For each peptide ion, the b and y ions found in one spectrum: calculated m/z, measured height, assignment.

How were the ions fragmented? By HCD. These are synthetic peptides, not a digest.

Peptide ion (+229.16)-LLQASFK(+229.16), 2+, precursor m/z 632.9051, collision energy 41
343.254 -> 1000 [b1]
376.276 -> 440 [y1]
456.338 -> 520 [b2]
523.344 -> 250 [y2]
584.397 -> 560 [b3]
610.376 -> 420 [y3]
655.434 -> 280 [b4]
681.413 -> 380 [y4]
742.466 -> 200 [b5]
809.472 -> 200 [y5]
889.534 -> 40 [b6]
922.556 -> 240 [y6]

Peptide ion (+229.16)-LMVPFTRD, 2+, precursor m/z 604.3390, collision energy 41
290.146 -> 50 [y2]
343.254 -> 610 [b1]
391.194 -> 50 [y3]
474.295 -> 740 [b2]
537.820 -> 50 [b7 2+]
573.363 -> 1000 [b3]
635.315 -> 250 [y5]
670.416 -> 20 [b4]
734.383 -> 90 [y6]
817.484 -> 110 [b5]
865.424 -> 200 [y7]

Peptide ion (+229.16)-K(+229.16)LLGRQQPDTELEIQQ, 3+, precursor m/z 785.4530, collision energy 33
147.076 -> 320 [y1]
275.135 -> 180 [y2]
294.218 -> 10 [b1 2+]
350.760 -> 20 [b2 2+]
388.219 -> 40 [y3]
407.302 -> 20 [b3 2+]
513.863 -> 10 [b5 2+]
577.892 -> 20 [b6 2+]
587.428 -> 50 [b1]
641.922 -> 120 [b7 2+]
690.448 -> 10 [b8 2+]
747.961 -> 330 [b9 2+]
798.485 -> 40 [b10 2+]
813.596 -> 20 [b3]
863.007 -> 390 [b11 2+]
919.549 -> 230 [b12 2+]
984.070 -> 1000 [b13 2+]
1040.612 -> 160 [b14 2+]
1104.641 -> 70 [b15 2+]
1282.836 -> 10 [b7]